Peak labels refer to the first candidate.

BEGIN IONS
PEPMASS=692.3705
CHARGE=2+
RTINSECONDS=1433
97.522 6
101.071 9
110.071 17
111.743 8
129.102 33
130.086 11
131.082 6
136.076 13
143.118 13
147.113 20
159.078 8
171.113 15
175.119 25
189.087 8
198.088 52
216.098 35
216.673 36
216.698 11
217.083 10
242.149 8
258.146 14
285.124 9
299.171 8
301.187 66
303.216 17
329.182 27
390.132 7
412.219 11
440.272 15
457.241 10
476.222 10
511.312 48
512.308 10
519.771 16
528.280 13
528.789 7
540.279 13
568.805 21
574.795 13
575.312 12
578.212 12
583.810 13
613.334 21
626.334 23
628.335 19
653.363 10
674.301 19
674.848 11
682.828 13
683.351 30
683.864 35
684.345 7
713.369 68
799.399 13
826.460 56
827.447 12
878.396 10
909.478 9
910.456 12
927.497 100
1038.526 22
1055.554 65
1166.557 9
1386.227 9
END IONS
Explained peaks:
101.071 Q immonium
110.071 H immonium
129.102 y1-H2O
130.086 y1-NH3
131.082 a2
143.118 GL-CO internal
147.113 y1
159.078 b2
171.113 GL internal
198.088 b3-H2O
216.098 b3
242.149 LQ internal
258.146 SGL internal
299.171 GLQ internal
301.187 a4
303.216 y2
329.182 b4
440.272 y3
457.241 b5
511.312 y4
519.771 y9-NH3^2
528.280 y9^2
540.279 b6-H2O
613.334 y11^2
626.334 y5
653.363 b7-H2O
683.864 precursor-NH3^2
713.369 y6
826.460 y7
909.478 y8-H2O
910.456 y8-NH3
927.497 y8
1038.526 y9-NH3
1055.554 y9
Plausible peptides:
1) ASGLQTLSDAHRK: 0.99
Calculated mass: 1382.7266 Da
Precursor mass error: -0.1 ppm
Intensity explained: 69%
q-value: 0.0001
Protein match: Lactase/phlorizin hydrolase (Lct, F8VPT3)
Species: Mus musculus

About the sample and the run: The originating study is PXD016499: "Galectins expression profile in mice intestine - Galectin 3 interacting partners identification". Sample origin: Mus musculus. Conditions of this sample: strain: C57BL/6; material: jejunum enterocytes. The digest was prepared with trypsin. Spectra were acquired by HCD fragmentation.